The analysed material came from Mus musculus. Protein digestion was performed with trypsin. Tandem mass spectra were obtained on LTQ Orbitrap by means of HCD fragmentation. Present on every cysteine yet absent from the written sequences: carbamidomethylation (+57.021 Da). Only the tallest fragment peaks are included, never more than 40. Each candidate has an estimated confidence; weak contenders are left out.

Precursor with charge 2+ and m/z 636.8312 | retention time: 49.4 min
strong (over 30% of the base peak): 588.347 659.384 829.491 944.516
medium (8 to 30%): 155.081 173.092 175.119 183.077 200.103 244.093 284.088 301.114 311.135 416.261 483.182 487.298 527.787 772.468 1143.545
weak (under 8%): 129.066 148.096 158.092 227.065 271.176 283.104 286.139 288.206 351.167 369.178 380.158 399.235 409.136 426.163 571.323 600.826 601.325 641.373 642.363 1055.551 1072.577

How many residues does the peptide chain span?
Residues: 12.

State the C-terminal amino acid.
R = arginine.

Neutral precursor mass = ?
By the relation M = (m/z − 1.00728) × 2, M is 1271.648 Da.

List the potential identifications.
EAQDGLATAQLR
Confidence in the match: 0.99

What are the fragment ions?
mz,ion
659.384,y6+
829.491,y8+
944.516,y9+
588.347,y5+
175.119,y1+
311.135,b3-H2O+
487.298,y4+
183.077,b2-H2O+
772.468,y7+
200.103,int AQ
173.092,a2+
244.093,int QD
483.182,b5-H2O+
301.114,int QDG
527.787,y10-H2O++
416.261,y3+
288.206,y2+
1055.551,y10-NH3+
426.163,b4-H2O+
1072.577,y10+
271.176,y2-NH3+
158.092,y1-NH3+
399.235,y3-NH3+
286.139,int DGL
641.373,y6-H2O+
571.323,y5-NH3+
642.363,y6-NH3+

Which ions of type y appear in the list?
y1, y2, y3, y4, y5, y6, y7, y8, y9 and y10.

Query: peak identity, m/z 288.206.
Peak m/z 288.206 -> y2+: the last 2 residues (LR), charge 1+.

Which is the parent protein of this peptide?
Liprin-alpha-3 (Ppfia3, P60469), residues 48 to 59.

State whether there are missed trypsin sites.
Zero.